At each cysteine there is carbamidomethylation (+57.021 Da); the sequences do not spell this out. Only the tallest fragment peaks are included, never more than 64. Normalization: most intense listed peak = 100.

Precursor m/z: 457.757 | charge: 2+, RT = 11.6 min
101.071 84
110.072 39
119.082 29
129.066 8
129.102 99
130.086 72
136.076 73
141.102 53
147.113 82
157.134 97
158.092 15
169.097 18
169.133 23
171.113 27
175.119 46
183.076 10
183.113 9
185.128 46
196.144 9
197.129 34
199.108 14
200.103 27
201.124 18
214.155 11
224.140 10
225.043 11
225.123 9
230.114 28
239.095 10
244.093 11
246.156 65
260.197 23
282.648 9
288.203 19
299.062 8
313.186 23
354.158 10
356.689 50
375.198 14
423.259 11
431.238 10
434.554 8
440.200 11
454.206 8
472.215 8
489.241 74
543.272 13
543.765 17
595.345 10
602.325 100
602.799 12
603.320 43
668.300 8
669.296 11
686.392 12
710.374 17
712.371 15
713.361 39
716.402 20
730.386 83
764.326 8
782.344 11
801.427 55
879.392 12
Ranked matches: {"LAQLNEAR": "almost certain"}
PTMs: none
Chemical formula: C38H67N13O13
Monoisotopic mass: 913.4981 Da
Observed mass: 913.499 Da
Order taken from the database: none
Peak assignments:
- y1, 175.12
- y2, 246.16
- y3, 375.20
- y4, 489.24
- y5, 602.33
- y6, 730.39
- y7, 801.43
- b2, 185.13
- b3, 313.19
- y1-NH3, 158.09
- y4-NH3, 472.22
- y6-H2O, 712.37
- y6-NH3, 713.36
- y6-H2O++, 356.69
- a2, 157.13
- immonium Q, 101.07
Probably co-isolated: APTQAGHDTAYLK, charge 3, m/z 458.23; its peaks: y1 147.11, b2 169.10, y2 260.20, y3 423.26, y5 595.35, y6 710.37, b9 879.39

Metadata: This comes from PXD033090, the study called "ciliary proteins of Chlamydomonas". The sample is from Chlamydomonas reinhardtii. Experimental condition: strain: 21gr (CC-1690, mt+); genotype: wild type; material: cilia. Enzymatic digestion was performed using trypsin. Data were collected with HCD fragmentation on Q Exactive HF.